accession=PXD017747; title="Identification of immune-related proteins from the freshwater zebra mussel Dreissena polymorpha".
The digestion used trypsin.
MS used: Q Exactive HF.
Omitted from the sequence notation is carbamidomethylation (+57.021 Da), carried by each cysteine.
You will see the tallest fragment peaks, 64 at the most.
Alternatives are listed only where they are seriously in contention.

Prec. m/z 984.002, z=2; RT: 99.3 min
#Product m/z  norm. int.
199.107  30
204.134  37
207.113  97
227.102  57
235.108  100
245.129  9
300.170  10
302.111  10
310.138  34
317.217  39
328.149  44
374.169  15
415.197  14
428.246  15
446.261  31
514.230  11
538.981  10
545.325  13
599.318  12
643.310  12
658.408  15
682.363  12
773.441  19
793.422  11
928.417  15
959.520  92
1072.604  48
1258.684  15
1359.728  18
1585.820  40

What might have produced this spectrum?
- SFFPETWLWDIVELGK	0.99

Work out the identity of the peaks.
- y2, 204.134
- y3, 317.217
- y4, 446.261
- y5, 545.325
- y6, 658.408
- y7, 773.441
- y8, 959.520
- y9, 1072.604
- y10, 1258.684
- y11, 1359.728
- y13, 1585.820
- y13²⁺, 793.422
- b2, 235.108
- y4-H2O, 428.246
- a2, 207.113
- int PE-CO, 199.107
- int PE, 227.102
- int FP, 245.129
- int WL, 300.170
- int WD, 302.111
- int PET-H2O, 310.138
- int PET, 328.149
- int FPE, 374.169
- int LWD, 415.197
- int PETW, 514.230

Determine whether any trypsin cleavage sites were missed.
None.

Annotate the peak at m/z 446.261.
The peak at m/z 446.261 comes from y4, that is, the last 4 residues (ELGK), charge 1+.

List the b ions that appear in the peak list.
b2.

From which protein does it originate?
Alpha-2-macroglobulin (DPMN_107739, A0A9D4K7I7), residues 877 to 892 (shared; other genes: 1).